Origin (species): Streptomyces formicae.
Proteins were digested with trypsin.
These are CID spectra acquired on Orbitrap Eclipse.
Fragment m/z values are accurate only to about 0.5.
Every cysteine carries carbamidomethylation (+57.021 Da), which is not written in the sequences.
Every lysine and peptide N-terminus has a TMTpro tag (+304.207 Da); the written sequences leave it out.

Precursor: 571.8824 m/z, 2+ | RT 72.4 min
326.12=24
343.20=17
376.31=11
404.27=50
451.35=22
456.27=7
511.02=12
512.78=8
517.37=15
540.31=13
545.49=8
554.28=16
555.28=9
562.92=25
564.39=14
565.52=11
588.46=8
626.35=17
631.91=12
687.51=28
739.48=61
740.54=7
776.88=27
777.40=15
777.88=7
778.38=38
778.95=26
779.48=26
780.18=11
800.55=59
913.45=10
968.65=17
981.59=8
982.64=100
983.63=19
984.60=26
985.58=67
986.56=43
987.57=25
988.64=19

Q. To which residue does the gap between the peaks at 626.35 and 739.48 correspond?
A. They sit 113.13 apart, and that matches leucine or isoleucine (L/I) (residue mass 113.08).

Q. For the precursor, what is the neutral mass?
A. That works out to 1141.750 Da: (m/z − 1.00728) × 2.

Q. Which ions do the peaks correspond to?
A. 343.20 y3 +PAR, 456.27 y4 +I, 626.35 y6 +AV, 739.48 y7 +L, 404.27 b1 +V, 517.37 b2 +L, 588.46 b3 +A, 687.51 b4 +V, 800.55 b5 +I, 968.65 b7 +PA, 376.31 a1, 562.92 prec-H2O²⁺, 740.54 y7+i

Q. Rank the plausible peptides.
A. VLAVIPAR - 0.99

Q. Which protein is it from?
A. N-acylneuraminate cytidylyltransferase (KY5_4997, A0A291QF02), residues 14 to 21 (other genes whose proteins hold it: 1).

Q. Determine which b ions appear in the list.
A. b1, b2, b3, b4, b5 and b7.

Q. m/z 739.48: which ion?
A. m/z 739.48 is y7: the last 7 residues (LAVIPAR), charge 1+.